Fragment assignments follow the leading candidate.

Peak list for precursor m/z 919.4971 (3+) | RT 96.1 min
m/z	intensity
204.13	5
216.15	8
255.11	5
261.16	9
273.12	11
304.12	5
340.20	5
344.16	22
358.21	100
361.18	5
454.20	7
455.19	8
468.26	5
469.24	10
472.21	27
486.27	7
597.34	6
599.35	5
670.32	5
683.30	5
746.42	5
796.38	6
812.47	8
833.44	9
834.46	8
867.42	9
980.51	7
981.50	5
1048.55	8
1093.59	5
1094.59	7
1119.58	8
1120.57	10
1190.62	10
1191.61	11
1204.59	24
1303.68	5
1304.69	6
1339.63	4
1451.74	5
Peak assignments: 1204.59 [y11]; 1303.68 [y12 +V]; 261.16 [b2 +LF]; 812.47 [b7]; 1094.59 [b10 +PGQ]; 597.34 [b11 2+ +V]; 1304.69 [y12 isotope]
Interpretation: LFTHTIVPGQVLFVPDANFPSSTLR
P(correct): 0.90
Monoisotopic mass: 2755.4697 Da | Error: -0.1 ppm | Bond coverage: 6 of 24 | Protein: Oxidation resistance protein 1 (NCOA7, F1MP72) | Position in protein: 144-168 | Organism: Bos taurus | Observed mass: 2755.469 Da | Order not fixed by the main ion series: L1-F2, T3-V7, P8-Q10, L12-F13, P15-R25

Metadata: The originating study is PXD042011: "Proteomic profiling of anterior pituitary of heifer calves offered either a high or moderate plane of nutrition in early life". In terms of species, the sample is from Bos taurus. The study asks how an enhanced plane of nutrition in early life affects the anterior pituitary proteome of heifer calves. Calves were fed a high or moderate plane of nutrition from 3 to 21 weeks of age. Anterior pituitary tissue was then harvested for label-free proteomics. Conditions of this sample: material: anterior pituitary; treatment: high plane of nutrition; time: 21 weeks of age. For digestion, trypsin was used. Peptides were fragmented with HCD and the spectra were recorded on Q Exactive HF.